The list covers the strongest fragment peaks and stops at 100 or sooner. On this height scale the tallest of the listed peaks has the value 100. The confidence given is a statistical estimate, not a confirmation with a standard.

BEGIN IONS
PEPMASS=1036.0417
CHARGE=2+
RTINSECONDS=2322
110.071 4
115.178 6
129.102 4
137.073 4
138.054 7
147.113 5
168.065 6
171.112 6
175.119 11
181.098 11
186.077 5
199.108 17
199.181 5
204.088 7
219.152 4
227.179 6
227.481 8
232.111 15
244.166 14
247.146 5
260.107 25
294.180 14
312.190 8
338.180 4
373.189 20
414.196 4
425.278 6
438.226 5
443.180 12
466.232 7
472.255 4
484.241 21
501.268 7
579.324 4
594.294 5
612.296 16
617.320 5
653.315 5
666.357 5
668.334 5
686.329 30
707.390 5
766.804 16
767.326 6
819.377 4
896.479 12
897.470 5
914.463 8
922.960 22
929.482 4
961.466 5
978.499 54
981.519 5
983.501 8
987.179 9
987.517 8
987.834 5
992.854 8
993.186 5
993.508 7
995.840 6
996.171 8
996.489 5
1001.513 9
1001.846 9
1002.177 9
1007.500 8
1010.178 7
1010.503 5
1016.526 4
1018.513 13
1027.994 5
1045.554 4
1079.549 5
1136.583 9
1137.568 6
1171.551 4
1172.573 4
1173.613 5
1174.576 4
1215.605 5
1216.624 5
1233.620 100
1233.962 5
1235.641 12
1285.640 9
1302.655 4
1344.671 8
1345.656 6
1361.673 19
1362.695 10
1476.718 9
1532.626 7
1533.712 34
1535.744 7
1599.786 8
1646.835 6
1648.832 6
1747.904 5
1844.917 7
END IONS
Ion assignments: 175.119 (y1), 199.181 (a2), 227.179 (b2), 294.180 (int LPT-H2O), 312.190 (int LPT), 338.180 (y2), 414.196 (int LGDQ), 425.278 (b4), 484.241 (int PTLGD), 579.324 (y4), 612.296 (int PTLGDQ), 617.320 (y11++), 666.357 (y5), 914.463 (y17-NH3++), 922.960 (y17++), 961.466 (y8-NH3), 978.499 (y8), 1079.549 (y9), 1136.583 (y10), 1173.613 (b12-NH3), 1215.605 (y11-H2O), 1233.620 (y11), 1344.671 (y12-NH3), 1361.673 (y12), 1476.718 (y13), 1533.712 (y14), 1646.835 (y15), 1844.917 (y17)
Putative IDs:
* ILPTLGDQPGTPSQSQIYR, almost certain
Modified residues: none | Calculated mass: 2070.0746 Da | Backbone bonds with an ion: 13 of 18 | From protein: V-set and immunoglobulin domain containing 10 like (VSIG10L, F1MKV3) | Protein positions: 784-802 | Species: Bos taurus | Neutral mass: 2070.069 Da | Stretches of unproven order: P3-T4, P12-Q14, Q16-I17

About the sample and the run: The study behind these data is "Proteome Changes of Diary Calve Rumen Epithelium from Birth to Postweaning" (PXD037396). Sampled organism(s): Bos taurus. Recorded for this sample: strain: Holstein; material: rumen epithelium. The digest was prepared with trypsin. Data were collected with HCD fragmentation on Q Exactive HF.